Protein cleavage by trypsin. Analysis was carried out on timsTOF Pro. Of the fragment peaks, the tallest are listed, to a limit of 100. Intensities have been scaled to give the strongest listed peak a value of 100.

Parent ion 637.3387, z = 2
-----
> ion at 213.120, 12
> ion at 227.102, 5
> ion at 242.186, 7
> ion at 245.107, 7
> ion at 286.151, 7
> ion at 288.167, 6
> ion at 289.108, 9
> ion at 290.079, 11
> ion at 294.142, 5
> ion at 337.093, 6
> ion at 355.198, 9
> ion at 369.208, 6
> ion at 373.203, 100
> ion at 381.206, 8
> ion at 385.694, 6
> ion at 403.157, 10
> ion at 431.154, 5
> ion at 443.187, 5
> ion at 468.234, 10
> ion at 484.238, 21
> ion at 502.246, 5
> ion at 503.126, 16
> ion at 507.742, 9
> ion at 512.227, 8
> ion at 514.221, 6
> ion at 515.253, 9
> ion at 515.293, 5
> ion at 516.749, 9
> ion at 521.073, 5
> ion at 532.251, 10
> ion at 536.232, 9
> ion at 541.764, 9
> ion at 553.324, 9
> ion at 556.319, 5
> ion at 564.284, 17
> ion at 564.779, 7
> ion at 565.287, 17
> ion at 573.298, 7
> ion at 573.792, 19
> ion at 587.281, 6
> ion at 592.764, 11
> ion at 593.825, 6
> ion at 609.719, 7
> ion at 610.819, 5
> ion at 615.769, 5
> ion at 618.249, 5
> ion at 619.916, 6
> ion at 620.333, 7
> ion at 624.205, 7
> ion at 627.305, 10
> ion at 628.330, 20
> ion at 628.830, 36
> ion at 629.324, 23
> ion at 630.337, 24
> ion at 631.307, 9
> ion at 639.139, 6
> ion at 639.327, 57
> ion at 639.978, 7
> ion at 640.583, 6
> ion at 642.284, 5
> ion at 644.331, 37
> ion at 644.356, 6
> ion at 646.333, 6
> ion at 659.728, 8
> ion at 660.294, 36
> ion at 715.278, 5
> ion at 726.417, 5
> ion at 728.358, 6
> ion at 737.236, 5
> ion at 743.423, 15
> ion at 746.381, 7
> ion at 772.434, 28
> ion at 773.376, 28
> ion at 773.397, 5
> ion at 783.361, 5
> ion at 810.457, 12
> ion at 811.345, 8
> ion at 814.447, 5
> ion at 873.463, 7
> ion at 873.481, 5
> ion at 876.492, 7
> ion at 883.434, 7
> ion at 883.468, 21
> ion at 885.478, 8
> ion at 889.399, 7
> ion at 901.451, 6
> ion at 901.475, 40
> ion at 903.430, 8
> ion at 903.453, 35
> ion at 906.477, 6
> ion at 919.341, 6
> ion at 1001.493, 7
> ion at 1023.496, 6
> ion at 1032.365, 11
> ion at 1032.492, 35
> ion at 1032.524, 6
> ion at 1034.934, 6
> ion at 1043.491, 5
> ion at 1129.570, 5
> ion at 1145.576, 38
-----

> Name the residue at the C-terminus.
Lysine, i.e. K.

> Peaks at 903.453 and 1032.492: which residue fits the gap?
The match is glutamate (E): gap 129.039, residue mass 129.043.

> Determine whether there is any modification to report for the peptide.
Yes, this peptide carries carbamidomethylation on C4.

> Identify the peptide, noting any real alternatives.
1) KLEC[Carbamidomethyl]LKEPEK (confidence 99%)

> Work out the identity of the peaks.
373.203 -> y3, 502.246 -> y4, 630.337 -> y5, 743.423 -> y6, 903.453 -> y7, 1032.492 -> y8, 516.749 -> y8²⁺, 1145.576 -> y9, 573.298 -> y9²⁺, 242.186 -> b2, 644.331 -> b5, 772.434 -> b6, 901.475 -> b7, 564.284 -> b9²⁺, 355.198 -> y3-H2O, 484.238 -> y4-H2O, 507.742 -> y8-H2O²⁺, 564.779 -> y9-NH3²⁺, 514.221 -> b4-NH3, 627.305 -> b5-NH3, 883.468 -> b7-H2O, 873.481 -> a7, 628.330 -> prec-H2O²⁺, 628.830 -> prec-NH3²⁺, 227.102 -> int EP, 290.079 -> int EC[Carbamidomethyl]

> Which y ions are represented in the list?
y3, y4, y5, y6, y7, y8 and y9.

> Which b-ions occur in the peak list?
b2, b5, b6, b7 and b9.

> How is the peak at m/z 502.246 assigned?
m/z 502.246: y4, the last 4 residues (EPEK), charge 1+.